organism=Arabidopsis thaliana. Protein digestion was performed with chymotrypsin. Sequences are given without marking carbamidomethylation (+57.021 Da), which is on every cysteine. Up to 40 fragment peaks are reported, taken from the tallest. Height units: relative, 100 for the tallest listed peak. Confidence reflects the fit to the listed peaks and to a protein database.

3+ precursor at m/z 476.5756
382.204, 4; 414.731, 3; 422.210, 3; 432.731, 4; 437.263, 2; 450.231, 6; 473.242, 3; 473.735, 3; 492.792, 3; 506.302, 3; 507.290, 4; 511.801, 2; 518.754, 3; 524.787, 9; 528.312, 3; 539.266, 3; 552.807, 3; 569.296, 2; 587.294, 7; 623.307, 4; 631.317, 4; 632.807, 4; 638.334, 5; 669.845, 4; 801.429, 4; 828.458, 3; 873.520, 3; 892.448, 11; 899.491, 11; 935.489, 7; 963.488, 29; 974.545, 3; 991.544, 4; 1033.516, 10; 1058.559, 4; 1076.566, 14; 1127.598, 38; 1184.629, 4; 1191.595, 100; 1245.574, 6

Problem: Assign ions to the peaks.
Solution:
mz,ion
569.296,b4
382.204,b6²⁺
892.448,b7
963.488,b8
1076.566,b9
1191.595,b10
669.845,b11²⁺
899.491,b8-CH4SO
473.242,b8-H2O²⁺
473.735,b8-NH3²⁺
1058.559,b9-H2O
1127.598,b10-CH4SO
587.294,b10-H2O²⁺
935.489,a8
623.307,int(PPEAID)

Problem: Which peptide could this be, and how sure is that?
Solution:
1. HKRM[+15.9949]PPEAIDFA | 0.99

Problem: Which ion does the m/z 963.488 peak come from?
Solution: m/z 963.488 represents b8, namely the first 8 residues (HKRMPPEA), charge 1+.

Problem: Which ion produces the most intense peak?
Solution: m/z 1191.595, ion b10, the first 10 residues (HKRMPPEAID), charge 1+.

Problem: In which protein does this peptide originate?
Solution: Shaggy-related protein kinase eta (ASK7, Q39011), residues 290 to 301; the same sequence is also encoded elsewhere (other genes: 1).